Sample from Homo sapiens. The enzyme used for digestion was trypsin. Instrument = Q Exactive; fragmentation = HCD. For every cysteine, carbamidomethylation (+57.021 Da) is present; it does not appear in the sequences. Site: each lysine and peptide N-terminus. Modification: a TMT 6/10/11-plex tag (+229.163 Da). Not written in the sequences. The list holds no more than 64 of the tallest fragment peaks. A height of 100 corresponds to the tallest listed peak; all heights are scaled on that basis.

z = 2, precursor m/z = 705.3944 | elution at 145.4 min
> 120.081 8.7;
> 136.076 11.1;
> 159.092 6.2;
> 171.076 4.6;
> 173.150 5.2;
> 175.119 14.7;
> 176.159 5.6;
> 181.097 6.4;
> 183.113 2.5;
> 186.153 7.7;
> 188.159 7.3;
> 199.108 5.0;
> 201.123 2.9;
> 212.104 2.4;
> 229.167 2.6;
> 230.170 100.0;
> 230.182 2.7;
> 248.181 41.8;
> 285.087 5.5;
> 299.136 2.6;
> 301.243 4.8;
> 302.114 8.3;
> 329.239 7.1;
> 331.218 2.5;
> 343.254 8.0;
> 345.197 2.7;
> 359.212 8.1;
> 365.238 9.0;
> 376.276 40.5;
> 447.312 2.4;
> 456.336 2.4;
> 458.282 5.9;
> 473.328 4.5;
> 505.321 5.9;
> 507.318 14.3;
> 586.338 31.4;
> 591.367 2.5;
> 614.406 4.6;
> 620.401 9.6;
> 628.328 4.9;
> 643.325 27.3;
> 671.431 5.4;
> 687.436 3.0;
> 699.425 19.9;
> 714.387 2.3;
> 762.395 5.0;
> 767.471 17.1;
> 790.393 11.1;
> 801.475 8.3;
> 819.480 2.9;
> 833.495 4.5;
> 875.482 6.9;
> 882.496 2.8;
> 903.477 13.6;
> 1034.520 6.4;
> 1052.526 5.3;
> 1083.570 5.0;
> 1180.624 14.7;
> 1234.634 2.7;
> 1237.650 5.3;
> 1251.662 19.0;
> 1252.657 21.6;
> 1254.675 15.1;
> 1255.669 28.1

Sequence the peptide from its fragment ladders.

Precursor (2+) at m/z 705.3944: neutral mass 1408.774 Da.

y ions: C-terminus first, starting mass water plus a proton (19.018):
y1 376.276: +357.258 = K(+229.16)
y2 507.318: +131.042 = M
y3 620.401: +113.083 = L/I
y4 767.471: +147.070 = F
y5 882.496: +115.025 = D
y(n) 1083.570: +201.074 = a gap that could be N + S
Final y -> MH+: 326.21 = P with the terminal +229.16

Reading from the N-terminal end, the b series starts at a proton (1.007):
b(n) 643.325: +642.318 = residues left unassigned
b(n) 790.393: +147.068 = F
b(n) 903.477: +113.084 = L/I
b(n) 1034.520: +131.043 = M
From: last b ion; to: whole peptide (MH+ - H2O); difference: 357.25 = K(+229.16)

So far the sequence reads P<gap 201.074>DFLMK, with masses in place of the unread parts. I and L are not distinguished.

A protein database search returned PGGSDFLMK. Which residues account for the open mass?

GGS accounts for the 201.074 gap (calc. 201.075).
The peptide's calculated mass is 1408.779 Da.

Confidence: 0.99
Fragment ions: 120.081 = imm(F), 230.170 = tag ion, 376.276 = y_1, 507.318 = y_2, 620.401 = y_3, 643.325 = b_5, 762.395 = a_6, 767.471 = y_4, 790.393 = b_6, 875.482 = a_7, 882.496 = y_5, 903.477 = b_7, 1034.520 = b_8, 1083.570 = y_8